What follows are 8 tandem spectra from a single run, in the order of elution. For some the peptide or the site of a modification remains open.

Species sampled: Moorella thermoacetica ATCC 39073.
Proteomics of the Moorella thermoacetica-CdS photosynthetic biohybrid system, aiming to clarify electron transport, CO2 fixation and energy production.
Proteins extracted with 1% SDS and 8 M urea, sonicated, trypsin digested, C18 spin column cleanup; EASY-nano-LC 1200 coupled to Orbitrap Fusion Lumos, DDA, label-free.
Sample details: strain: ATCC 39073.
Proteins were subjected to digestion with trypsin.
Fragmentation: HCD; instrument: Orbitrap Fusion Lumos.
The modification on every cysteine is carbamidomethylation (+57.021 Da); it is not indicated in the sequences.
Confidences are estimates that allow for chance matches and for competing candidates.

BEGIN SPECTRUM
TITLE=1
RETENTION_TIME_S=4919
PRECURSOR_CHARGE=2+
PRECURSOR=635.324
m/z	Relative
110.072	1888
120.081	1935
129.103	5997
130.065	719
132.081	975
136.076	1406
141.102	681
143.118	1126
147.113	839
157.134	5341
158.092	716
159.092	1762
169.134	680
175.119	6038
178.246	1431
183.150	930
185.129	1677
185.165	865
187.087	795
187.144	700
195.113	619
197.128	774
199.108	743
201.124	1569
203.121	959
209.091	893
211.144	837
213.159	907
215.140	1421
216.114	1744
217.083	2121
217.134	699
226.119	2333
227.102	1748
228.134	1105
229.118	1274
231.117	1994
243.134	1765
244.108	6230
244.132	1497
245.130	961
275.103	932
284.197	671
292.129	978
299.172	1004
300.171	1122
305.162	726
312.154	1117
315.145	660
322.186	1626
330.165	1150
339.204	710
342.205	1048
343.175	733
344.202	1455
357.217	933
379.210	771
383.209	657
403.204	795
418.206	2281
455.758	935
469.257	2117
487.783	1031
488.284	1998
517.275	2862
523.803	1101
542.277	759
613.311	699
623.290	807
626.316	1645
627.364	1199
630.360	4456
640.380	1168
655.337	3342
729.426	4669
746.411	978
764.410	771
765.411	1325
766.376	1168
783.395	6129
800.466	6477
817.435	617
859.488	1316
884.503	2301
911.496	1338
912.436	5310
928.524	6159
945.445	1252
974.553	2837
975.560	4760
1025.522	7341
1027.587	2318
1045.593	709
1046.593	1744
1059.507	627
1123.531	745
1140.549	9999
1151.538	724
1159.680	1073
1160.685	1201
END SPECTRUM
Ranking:
1. KDLEQWFFR via the M+1 peak, probability 99%
Assigned peaks: {"y8+": 1140.55, "y7+": 1025.52, "y5+": 783.40, "y1+": 175.12, "y6+": 912.44, "y4+": 655.34, "b2-H2O+": 226.12, "y3+": 469.26, "F immonium": 120.08, "W immonium": 159.09, "b2-NH3+": 227.10, "precursor-NH3++": 626.32, "y2+": 322.19, "b2+": 244.13, "y5-NH3+": 766.38, "b3+": 357.22, "y8-NH3+": 1123.53, "y2-NH3+": 305.16, "y1-NH3+": 158.09, "b3-H2O+": 339.20}

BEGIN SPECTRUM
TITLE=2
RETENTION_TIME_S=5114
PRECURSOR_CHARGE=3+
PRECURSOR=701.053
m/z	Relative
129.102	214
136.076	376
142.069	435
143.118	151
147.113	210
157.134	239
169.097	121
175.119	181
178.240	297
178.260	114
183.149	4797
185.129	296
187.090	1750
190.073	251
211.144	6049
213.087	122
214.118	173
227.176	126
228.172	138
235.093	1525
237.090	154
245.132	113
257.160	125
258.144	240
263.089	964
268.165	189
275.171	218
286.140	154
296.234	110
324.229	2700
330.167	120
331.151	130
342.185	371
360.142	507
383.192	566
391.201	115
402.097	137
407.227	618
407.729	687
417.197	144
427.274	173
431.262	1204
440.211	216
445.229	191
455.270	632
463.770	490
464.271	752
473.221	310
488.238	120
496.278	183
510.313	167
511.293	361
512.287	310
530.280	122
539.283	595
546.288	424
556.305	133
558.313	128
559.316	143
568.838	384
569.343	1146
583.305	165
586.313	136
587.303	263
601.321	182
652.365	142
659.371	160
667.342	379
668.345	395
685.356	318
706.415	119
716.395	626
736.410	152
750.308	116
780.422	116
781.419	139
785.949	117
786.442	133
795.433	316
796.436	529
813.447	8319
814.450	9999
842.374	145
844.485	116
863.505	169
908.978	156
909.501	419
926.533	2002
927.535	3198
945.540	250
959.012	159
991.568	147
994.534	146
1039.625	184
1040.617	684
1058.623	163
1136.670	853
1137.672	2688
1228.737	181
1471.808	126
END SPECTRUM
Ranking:
1. IAVDMVNEGLITKEEAVLR via the M+1 peak, probability 90%
Assigned peaks: {"y8-H2O+": 927.54, "y5-H2O+": 569.34, "y8-H2O++": 464.27, "y9-H2O+": 1040.62, "y6+": 716.40, "b2+": 185.13, "y8+": 945.54, "a2+": 157.13, "y1+": 175.12, "y11+": 1228.74, "y9+": 1058.62, "y16++": 908.98, "y13++": 736.41, "y13+": 1471.81, "y14++": 785.95, "y7+": 844.49}

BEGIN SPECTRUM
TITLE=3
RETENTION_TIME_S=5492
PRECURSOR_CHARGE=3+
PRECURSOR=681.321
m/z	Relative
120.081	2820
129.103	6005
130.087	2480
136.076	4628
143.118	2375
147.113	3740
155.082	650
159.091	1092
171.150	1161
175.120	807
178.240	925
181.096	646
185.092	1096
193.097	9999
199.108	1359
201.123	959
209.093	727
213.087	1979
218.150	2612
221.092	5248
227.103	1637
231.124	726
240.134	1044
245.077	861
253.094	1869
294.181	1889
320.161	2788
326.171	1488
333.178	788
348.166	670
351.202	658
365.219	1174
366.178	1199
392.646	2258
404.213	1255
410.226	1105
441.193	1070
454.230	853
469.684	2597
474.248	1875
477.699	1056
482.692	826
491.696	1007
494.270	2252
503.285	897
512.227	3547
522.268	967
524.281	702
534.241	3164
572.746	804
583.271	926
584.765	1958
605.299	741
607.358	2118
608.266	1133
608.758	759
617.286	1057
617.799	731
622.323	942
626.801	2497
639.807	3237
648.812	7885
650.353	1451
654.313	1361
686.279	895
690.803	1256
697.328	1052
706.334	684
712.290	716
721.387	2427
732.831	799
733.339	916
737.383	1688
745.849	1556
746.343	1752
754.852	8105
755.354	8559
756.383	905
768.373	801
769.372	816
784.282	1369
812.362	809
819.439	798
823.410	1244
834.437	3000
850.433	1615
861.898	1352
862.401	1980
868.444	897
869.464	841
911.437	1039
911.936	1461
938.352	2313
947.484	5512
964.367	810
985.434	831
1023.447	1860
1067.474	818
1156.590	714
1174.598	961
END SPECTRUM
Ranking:
1. GYVVDPDPTIPEVQEAFK with a calcium ion in place of two protons (+37.947 Da) (unlocalised), probability 90%
Assigned peaks: {"a2+": 193.10, "y13++ M+1": 755.35, "y13++": 754.85, "y1-H2O+": 129.10, "y8+": 947.48, "b2+": 221.09, "Y immonium": 136.08, "y1+": 147.11, "F immonium": 120.08, "b3+": 320.16, "y1-NH3+": 130.09, "y6+": 721.39, "y4+": 494.27, "y15++ M+1": 862.40, "y2+": 294.18, "y8++": 474.25, "y13-NH3++": 746.34, "y7+": 850.43, "y13-H2O++": 745.85, "int(PEV)": 326.17, "y16++ M+1": 911.94, "b7+": 784.28, "int(PEVQEA)": 654.31, "y15++": 861.90, "y3+": 365.22, "y12-H2O++": 697.33, "y16++": 911.44, "y9-NH3++": 522.27, "y5+": 622.32, "int(PEVQE)": 583.27, "int(PEVQ)": 454.23, "b9-H2O+": 964.37, "y14++": 812.36, "y5-NH3+": 605.30, "y12++": 706.33}

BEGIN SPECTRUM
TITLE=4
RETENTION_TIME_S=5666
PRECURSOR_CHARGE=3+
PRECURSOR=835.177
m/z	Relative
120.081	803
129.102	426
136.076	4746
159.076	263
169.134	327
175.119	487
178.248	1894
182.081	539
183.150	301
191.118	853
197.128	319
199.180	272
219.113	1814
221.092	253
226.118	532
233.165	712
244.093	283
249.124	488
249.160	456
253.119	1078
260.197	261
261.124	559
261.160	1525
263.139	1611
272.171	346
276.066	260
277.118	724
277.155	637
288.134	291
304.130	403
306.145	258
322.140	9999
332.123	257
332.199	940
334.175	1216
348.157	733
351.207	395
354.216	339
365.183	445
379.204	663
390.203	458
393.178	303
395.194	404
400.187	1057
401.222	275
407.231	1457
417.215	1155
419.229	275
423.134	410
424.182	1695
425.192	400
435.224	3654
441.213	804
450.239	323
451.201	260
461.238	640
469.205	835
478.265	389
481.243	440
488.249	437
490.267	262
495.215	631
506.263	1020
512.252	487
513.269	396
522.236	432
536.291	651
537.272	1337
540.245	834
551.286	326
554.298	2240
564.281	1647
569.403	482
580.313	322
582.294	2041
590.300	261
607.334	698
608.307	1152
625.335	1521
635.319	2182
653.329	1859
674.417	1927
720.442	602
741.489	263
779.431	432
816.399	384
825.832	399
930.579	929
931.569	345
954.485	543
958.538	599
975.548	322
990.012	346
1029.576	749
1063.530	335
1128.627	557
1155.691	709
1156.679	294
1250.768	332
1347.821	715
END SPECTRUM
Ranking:
1. GPNIKPLPLPQPPAEVITAPVLLK via the M+1 peak, probability 60%
Assigned peaks: {"y13++": 674.42, "b9+": 930.58, "y13+": 1347.82, "b11+": 1155.69, "b7+": 720.44, "y5+": 569.40, "b4-NH3+": 365.18, "y1-H2O+": 129.10, "y12+": 1250.77, "y7+": 741.49, "y2+": 260.20}

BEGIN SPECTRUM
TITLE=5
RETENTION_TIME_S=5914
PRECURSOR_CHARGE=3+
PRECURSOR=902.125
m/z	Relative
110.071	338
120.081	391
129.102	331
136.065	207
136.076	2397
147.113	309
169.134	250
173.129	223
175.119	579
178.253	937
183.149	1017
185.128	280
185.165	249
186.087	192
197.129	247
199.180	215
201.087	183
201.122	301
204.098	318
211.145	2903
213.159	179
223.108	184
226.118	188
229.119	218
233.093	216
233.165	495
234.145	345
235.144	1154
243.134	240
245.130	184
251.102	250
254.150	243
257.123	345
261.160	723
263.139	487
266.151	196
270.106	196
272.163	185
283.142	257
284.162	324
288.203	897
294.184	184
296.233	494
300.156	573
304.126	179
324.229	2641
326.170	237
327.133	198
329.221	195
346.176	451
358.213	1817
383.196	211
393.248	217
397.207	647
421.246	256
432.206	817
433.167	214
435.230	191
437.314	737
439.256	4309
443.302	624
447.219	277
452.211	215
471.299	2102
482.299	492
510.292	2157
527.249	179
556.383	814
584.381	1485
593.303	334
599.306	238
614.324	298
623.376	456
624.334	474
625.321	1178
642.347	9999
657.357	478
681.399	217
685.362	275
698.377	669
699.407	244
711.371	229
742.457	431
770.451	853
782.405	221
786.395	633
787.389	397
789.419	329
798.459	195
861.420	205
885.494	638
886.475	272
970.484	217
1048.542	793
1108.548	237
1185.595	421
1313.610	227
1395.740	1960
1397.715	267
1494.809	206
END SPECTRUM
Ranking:
1. YSIAESIADGTTVPLHYSLAPNDLR via the M+1 peak, probability 99%
Assigned peaks: {"Y immonium": 136.08, "y12+": 1395.74, "y2+": 288.20, "y9+": 1048.54, "y12++": 698.38, "y1+": 175.12, "b3-H2O+": 346.18, "y10+": 1185.60, "H immonium": 110.07, "y10++": 593.30, "y14-H2O++": 789.42, "y5+": 614.32, "y6+": 685.36, "b2+": 251.10, "y18++": 970.48, "b2-H2O+": 233.09, "y13+": 1494.81, "y7+": 798.46, "b4+": 435.23, "a2+": 223.11}

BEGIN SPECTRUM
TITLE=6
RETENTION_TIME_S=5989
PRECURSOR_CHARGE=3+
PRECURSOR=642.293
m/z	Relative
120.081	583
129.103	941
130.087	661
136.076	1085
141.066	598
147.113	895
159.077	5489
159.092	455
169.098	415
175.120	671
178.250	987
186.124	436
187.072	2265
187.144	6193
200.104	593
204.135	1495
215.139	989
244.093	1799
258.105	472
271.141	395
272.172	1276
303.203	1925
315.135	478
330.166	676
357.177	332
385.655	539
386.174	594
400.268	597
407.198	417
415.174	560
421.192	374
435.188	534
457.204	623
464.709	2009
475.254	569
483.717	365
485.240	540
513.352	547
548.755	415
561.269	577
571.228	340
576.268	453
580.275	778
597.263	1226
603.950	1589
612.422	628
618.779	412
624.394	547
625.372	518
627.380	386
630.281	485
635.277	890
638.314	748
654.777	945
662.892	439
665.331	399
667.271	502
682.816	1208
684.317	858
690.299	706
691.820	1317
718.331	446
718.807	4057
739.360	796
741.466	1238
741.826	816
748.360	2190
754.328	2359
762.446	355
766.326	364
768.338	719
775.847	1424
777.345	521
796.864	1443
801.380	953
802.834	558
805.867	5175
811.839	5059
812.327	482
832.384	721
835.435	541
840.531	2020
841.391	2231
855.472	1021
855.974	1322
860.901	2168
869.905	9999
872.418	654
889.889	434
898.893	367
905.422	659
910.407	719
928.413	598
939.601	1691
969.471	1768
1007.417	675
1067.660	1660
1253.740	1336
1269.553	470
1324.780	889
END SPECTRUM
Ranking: unassigned

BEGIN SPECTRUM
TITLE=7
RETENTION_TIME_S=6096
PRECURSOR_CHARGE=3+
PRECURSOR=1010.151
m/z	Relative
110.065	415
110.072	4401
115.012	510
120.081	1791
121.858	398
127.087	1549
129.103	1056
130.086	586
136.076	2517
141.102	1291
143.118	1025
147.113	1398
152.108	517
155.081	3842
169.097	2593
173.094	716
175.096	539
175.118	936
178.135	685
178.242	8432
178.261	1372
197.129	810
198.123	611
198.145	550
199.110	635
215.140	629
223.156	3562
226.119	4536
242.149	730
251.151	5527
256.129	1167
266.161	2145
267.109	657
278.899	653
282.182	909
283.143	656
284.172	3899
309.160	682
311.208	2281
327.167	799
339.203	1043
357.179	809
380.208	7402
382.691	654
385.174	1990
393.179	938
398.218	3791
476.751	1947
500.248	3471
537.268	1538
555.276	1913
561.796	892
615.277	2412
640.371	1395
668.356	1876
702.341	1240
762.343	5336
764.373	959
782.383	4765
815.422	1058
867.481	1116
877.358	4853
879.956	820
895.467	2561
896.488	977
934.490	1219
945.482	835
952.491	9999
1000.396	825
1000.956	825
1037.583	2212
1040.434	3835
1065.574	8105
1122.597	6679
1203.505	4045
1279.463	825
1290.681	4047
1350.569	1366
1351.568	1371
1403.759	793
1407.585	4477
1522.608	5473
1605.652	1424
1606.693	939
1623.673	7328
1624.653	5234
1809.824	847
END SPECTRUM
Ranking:
1. HLFPGTELGIGPAITDGFYYDFDSEHK via the M+2 peak, probability 99%
Assigned peaks: {"b9+": 952.49, "b10+": 1065.57, "b3-H2O+": 380.21, "y13+": 1623.67, "b11+": 1122.60, "b2+": 251.15, "y12+": 1522.61, "y6+": 762.34, "y7+": 877.36, "b7+": 782.38, "int(GPA)": 226.12, "y11+": 1407.59, "H immonium": 110.07, "b13+": 1290.68, "y9+": 1203.51, "y2+": 284.17, "int(PG)": 155.08, "y8+": 1040.43, "b3+": 398.22, "a2+": 223.16, "y4+": 500.25, "int(PA)": 169.10, "b8+": 895.47, "Y immonium": 136.08, "y5+": 615.28, "a10+": 1037.58, "y2-H2O+": 266.16, "int(PGTE)": 385.17, "b9++": 476.75, "int(PGTELG)": 555.28, "F immonium": 120.08, "int(PG-CO)": 127.09, "y13-H2O+": 1605.65, "y1+": 147.11, "y10+ M+1": 1351.57, "y10+": 1350.57, "int(PA-CO)": 141.10, "b9-H2O+": 934.49, "int(PGT)": 256.13, "y1-H2O+": 129.10, "int(IGPA)": 339.20, "b7-H2O+": 764.37, "int(PAI)": 282.18, "b11++": 561.80, "int(IT-H2O)": 197.13, "b14+": 1403.76, "int(EH)": 267.11, "b7-H2O++": 382.69, "int(IT)": 215.14, "y1-NH3+": 130.09}

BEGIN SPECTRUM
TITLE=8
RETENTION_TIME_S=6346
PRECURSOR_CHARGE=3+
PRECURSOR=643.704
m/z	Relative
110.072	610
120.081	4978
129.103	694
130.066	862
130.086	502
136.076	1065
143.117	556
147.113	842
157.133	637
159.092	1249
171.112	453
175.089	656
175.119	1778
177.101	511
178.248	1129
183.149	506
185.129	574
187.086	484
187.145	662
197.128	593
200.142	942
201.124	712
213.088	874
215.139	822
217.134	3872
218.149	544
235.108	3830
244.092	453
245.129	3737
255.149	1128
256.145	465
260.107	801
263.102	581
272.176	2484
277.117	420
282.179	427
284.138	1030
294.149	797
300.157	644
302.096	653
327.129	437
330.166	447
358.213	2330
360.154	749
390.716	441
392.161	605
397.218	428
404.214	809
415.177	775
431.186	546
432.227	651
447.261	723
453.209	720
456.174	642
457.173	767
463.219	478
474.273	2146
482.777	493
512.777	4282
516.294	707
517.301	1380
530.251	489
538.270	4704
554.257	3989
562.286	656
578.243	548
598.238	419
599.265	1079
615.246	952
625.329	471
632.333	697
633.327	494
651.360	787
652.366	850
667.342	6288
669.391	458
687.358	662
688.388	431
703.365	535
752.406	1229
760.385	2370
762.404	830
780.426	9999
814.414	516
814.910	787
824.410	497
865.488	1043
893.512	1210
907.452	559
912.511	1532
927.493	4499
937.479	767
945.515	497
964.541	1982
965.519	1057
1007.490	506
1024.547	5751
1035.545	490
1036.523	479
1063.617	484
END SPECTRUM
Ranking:
1. APILEGAQLAVLTIPFM[Oxidation]K via the M+1 peak, probability 99%
Assigned peaks: {"b8+": 780.43, "F immonium": 120.08, "y4+": 538.27, "int(IPF)": 358.21, "y8-NH3++": 474.27, "b10+": 964.54, "y6+": 752.41, "b9+": 893.51, "y7+": 865.49, "b7+": 652.37, "y1+": 147.11, "b8-H2O+": 762.40, "y2+": 294.15, "y5+": 651.36, "y1-H2O+": 129.10, "int(LEG)": 300.16, "int(PFM[Oxidation])": 392.16, "y1-NH3+": 130.09, "y8++": 482.78, "b11+": 1063.62, "b3+": 282.18, "y2-NH3+": 277.12}